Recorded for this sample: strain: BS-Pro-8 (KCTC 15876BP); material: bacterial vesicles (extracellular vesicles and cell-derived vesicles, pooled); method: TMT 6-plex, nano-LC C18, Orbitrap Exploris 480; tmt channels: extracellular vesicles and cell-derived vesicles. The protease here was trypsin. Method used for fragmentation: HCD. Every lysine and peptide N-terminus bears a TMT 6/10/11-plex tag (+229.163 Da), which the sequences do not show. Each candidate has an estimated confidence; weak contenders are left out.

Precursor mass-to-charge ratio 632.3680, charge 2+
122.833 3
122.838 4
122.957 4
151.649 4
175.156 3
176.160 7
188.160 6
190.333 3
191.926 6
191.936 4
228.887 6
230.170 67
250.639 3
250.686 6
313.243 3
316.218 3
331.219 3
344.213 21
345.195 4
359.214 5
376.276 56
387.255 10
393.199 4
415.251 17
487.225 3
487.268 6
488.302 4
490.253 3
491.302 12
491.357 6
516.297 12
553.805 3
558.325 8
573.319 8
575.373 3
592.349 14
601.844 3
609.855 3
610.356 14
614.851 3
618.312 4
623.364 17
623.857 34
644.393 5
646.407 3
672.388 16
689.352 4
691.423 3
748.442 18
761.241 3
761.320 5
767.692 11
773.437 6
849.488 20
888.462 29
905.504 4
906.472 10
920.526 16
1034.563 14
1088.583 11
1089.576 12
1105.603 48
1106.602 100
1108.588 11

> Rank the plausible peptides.
NATGVTDK, 0.99

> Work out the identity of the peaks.
376.276,y1 +K
491.302,y2 +D
592.349,y3 +T
691.423,y4 +V
748.442,y5 +G
849.488,y6 +T
920.526,y7 +A
344.213,b1 +N
415.251,b2 +A
516.297,b3 +T
573.319,b4 +G
672.388,b5 +V
773.437,b6 +T
888.462,b7 +D
316.218,a1
387.255,a2
488.302,a3
644.393,a5
623.364,parent-H2O(2+)
623.857,parent-NH3(2+)
230.170,whole tag
Probably co-isolated: EMQAAQK/2 at m/z 632.36, with b2 490.253, y3 575.373, b3 618.312, y4 646.407, b4 689.352, y6 905.504